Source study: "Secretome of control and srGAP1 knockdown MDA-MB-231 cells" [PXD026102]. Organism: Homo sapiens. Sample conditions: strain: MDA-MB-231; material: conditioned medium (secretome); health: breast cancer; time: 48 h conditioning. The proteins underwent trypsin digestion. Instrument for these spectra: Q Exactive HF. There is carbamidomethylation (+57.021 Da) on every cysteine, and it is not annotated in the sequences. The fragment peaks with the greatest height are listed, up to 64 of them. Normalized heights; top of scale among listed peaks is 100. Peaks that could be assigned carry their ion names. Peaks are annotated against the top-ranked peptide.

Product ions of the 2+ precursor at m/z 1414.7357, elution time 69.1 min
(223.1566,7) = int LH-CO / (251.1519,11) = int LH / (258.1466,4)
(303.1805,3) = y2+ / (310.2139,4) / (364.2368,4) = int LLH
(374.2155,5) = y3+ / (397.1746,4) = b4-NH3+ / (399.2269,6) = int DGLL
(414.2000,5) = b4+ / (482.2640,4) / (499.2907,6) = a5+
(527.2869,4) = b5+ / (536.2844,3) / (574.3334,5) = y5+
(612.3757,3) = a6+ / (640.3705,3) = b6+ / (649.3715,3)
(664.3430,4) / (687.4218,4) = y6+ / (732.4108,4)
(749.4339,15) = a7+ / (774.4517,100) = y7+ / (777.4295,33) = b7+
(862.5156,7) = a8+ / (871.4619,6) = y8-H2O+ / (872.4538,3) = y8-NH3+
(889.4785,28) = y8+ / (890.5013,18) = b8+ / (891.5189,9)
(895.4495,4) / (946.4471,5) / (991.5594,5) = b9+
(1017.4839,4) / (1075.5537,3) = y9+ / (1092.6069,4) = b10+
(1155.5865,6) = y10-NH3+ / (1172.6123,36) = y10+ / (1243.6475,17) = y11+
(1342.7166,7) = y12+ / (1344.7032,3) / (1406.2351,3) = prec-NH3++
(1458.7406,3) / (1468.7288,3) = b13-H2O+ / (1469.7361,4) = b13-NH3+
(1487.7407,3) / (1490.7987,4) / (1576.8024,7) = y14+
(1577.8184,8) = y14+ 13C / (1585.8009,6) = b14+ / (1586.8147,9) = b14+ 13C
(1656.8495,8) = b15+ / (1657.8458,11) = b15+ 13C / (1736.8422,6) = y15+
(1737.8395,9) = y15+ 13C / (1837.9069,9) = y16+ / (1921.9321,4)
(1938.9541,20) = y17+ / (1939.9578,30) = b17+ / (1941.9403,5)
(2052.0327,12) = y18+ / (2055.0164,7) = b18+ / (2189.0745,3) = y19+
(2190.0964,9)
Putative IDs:
1. LQDGLLHITTCSFVAPWN[Deamidated]SLSLAQR (prob. 99%)
Molecular formula: C126H198N34O38S; Precursor mass error: +8.5 ppm; Source protein: Metalloproteinase inhibitor 1 (TIMP1, P01033); Location: 112-136; Organism: Homo sapiens